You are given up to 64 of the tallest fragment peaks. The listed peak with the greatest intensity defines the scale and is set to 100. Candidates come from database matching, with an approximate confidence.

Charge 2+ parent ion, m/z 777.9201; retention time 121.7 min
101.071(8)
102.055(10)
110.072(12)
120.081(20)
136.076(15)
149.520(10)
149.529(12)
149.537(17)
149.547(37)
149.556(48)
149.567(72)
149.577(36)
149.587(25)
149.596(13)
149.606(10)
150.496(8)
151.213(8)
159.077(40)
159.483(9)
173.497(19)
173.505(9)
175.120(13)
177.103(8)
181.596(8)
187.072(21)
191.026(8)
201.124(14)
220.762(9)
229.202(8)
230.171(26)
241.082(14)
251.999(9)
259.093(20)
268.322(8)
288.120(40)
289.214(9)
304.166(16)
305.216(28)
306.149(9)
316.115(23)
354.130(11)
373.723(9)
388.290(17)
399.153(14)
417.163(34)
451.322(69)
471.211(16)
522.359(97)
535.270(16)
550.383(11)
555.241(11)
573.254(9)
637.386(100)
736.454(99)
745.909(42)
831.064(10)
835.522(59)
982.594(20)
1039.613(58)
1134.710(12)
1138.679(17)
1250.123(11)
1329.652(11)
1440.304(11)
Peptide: TGEEVGFVVDAK[TMTpro]
Certainty: 0.99
PTMs: a TMTpro tag on K12
Theoretical neutral mass: 1553.8262 Da
Precursor mass error: -0.3 ppm
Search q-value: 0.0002
Protein match: Filamin-B (Flnb, Q80X90)
Protein positions: 1630-1641
Protein's organism: Mus musculus
Assigned peaks: {"y1": 451.322, "y2": 522.359, "y3": 637.386, "y4": 736.454, "y5": 835.522, "y6": 982.594, "y7": 1039.613, "y8": 1138.679, "b2": 159.077, "b3": 288.120, "b4": 417.163, "b6": 573.254, "b4-H2O": 399.153, "b6-H2O": 555.241, "internal GE": 187.072, "internal EE-H2O": 241.082, "internal EE": 259.093, "internal VGF": 304.166, "internal GEE": 316.115, "immonium E": 102.055, "immonium F": 120.081, "whole tag": 305.216}

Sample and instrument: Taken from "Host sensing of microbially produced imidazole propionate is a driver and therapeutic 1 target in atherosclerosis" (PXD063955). Origin (species): Mus musculus. Proteins were subjected to digestion with trypsin. The mass spectrometer used was Orbitrap Fusion, with HCD as the fragmentation method.